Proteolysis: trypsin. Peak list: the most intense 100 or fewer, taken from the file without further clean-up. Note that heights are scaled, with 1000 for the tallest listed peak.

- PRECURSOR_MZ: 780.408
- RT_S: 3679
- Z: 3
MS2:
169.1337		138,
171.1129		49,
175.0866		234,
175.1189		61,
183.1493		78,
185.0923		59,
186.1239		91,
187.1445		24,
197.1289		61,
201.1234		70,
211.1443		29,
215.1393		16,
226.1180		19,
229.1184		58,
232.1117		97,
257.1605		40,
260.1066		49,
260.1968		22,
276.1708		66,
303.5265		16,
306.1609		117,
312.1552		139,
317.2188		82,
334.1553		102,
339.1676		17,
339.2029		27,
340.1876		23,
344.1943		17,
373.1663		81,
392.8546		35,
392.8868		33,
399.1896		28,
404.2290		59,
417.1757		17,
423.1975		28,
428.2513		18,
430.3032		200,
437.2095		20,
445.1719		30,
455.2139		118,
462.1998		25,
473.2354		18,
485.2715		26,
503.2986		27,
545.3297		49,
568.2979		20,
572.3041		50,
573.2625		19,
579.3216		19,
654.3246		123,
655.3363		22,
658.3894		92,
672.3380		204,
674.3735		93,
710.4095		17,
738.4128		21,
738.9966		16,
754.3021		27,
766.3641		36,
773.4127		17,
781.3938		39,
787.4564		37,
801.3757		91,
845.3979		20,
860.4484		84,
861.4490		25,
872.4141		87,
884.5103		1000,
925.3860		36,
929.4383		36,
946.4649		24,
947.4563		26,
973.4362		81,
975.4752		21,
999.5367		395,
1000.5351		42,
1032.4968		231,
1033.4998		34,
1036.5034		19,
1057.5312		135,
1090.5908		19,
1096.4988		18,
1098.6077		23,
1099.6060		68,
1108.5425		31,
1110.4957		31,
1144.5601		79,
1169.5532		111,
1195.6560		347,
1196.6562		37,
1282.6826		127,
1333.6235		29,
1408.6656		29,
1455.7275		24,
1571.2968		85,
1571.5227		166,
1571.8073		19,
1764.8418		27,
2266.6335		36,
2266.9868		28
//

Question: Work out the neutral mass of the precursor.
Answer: 2338.202 Da = 3 × (m/z − 1.00728).

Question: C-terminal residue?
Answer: K, that is, lysine.

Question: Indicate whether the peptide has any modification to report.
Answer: Yes, the peptide carries cyclisation to pyroglutamate on the N-terminus.

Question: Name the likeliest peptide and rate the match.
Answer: [Gln->pyro-Glu]-QGEFKVEAGKSPVDPIEDLGLK
ID confidence: 99%

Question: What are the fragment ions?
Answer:
m/z 169.1337: internal PV-CO
m/z 171.1129: internal LG
m/z 183.1493: internal PI-CO
m/z 185.0923: internal SP
m/z 186.1239: internal GK
m/z 197.1289: internal PV
m/z 201.1234: internal VE-CO
m/z 211.1443: internal PI
m/z 229.1184: internal VE
m/z 257.1605: internal AGK
m/z 260.1968: y2
m/z 276.1708: internal FK
m/z 312.1552: internal PVD
m/z 317.2188: y3
m/z 340.1876: internal PIE
m/z 344.1943: internal AGKS
m/z 399.1896: internal SPVD
m/z 417.1757: a4
m/z 428.2513: internal KVEA
m/z 430.3032: y4
m/z 445.1719: b4
m/z 455.2139: internal DPIE
m/z 545.3297: y5
m/z 568.2979: internal PIEDL
m/z 573.2625: b5
m/z 654.3246: b6-H2O
m/z 672.3380: b6
m/z 674.3735: y6
m/z 787.4564: y7
m/z 801.3757: b7
m/z 872.4141: b8
m/z 884.5103: y8
m/z 929.4383: b9
m/z 946.4649: b18-H2O++
m/z 999.5367: y9
m/z 1000.5351: y9 isotope
m/z 1057.5312: b10
m/z 1098.6077: y10
m/z 1144.5601: b11
m/z 1195.6560: y11
m/z 1196.6562: y11 isotope
m/z 1282.6826: y12

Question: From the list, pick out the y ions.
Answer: y2, y3, y4, y5, y6, y7, y8, y9, y10, y11 and y12.

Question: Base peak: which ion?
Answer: That's y8 at m/z 884.5103, in other words the last 8 residues (PIEDLGLK), charge 1+.

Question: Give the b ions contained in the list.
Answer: b4, b5, b6, b7, b8, b9, b10 and b11.

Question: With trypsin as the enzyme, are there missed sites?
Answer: The peptide has 2, after K5 and K10.